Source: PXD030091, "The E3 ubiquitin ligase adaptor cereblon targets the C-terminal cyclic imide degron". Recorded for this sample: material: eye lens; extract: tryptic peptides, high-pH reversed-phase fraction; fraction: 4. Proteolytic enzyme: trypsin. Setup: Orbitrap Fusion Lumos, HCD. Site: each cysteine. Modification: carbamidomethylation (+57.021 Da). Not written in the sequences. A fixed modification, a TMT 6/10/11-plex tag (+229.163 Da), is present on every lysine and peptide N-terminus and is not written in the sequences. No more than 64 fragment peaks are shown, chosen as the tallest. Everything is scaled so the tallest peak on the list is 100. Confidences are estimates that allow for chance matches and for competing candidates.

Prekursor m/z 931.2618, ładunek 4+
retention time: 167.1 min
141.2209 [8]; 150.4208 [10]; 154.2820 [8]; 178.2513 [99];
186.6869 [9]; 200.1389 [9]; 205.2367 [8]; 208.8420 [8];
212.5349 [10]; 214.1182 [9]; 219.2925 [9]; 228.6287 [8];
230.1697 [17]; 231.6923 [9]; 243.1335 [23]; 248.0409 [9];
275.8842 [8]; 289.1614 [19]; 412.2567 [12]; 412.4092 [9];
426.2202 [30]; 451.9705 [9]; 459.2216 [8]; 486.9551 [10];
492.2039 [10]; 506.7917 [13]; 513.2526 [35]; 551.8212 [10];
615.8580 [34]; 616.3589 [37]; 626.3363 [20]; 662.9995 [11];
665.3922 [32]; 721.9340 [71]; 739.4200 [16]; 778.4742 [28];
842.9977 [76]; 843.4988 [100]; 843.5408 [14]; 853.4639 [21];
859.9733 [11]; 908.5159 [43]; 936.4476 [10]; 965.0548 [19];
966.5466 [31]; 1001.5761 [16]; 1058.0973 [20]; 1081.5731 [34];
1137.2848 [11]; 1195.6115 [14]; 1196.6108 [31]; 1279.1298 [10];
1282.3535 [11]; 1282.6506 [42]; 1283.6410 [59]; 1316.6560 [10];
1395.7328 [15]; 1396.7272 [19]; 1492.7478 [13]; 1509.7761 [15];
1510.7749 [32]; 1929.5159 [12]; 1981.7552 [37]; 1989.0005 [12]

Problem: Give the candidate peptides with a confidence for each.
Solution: SVGEKGVDVIIEMLANVNLSNDLNLLSHGGR [high]

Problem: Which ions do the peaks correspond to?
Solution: 289.1614 is y3 +GGR; 426.2202 is y4 +H; 513.2526 is y5 +S; 626.3363 is y6 +L; 739.4200 is y7 +L; 853.4639 is y8 +N; 966.5466 is y9 +L; 1081.5731 is y10 +D; 1195.6115 is y11 +N; 1282.6506 is y12 +S; 1395.7328 is y13 +L; 1509.7761 is y14 +N; 615.8580 is b8++; 665.3922 is b9++ +V; 721.9340 is b10++ +I; 778.4742 is b11++ +I; 842.9977 is b12++ +E; 908.5159 is b13++ +M; 965.0548 is b14++ +L; 1492.7478 is y14-NH3; 214.1182 is internal NV; 243.1335 is internal IE; 230.1697 is whole tag; 616.3589 is b8++ isotope; 843.4988 is b12++ isotope; 1283.6410 is y12 isotope; 1396.7272 is y13 isotope

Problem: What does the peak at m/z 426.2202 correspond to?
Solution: That's y4 at m/z 426.2202, in other words the last 4 residues (HGGR), charge 1+.